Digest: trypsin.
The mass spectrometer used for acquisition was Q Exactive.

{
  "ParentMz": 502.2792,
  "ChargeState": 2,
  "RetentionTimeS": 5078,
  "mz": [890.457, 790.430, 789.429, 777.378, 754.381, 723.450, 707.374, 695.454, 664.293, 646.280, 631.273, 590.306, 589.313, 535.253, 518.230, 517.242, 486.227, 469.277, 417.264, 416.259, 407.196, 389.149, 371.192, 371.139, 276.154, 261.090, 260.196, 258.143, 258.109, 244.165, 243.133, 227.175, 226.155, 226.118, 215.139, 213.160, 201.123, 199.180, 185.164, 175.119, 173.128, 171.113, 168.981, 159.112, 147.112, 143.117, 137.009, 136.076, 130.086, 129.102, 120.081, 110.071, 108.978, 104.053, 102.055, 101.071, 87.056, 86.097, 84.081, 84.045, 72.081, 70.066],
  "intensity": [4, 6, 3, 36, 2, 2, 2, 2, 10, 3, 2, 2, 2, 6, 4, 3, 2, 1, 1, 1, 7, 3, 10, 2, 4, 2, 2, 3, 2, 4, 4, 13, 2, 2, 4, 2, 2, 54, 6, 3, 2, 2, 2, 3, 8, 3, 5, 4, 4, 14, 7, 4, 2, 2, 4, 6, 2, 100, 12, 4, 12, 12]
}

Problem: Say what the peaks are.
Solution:
y1+	147.112
y2+	276.154
y3+	407.196
y4+	535.253
y5+	664.293
y6+	777.378
y7+	890.457
b2+	227.175
y1-H2O+	129.102
y1-NH3+	130.086
y2-H2O+	258.143
y4-H2O+	517.242
y4-NH3+	518.230
y5-H2O+	646.280
a2+	199.180
int. LE-CO	215.139
int. LE	243.133
int. EQ	258.109
int. MQ(deam)	261.090
int. EQM-H2O	371.139
int. LEQ	371.192
int. EQM	389.149
imm. E-H2O	84.045
imm. K-NH3	84.081
imm. L/I	86.097
imm. Q	101.071
imm. E	102.055
imm. M	104.053

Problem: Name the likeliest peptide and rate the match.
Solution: LILEQMQ(deam)K
Match confidence: 0.99
Other candidates: none

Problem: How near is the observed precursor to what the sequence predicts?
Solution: The calculated m/z is 502.2783, so the error is +1.9 ppm.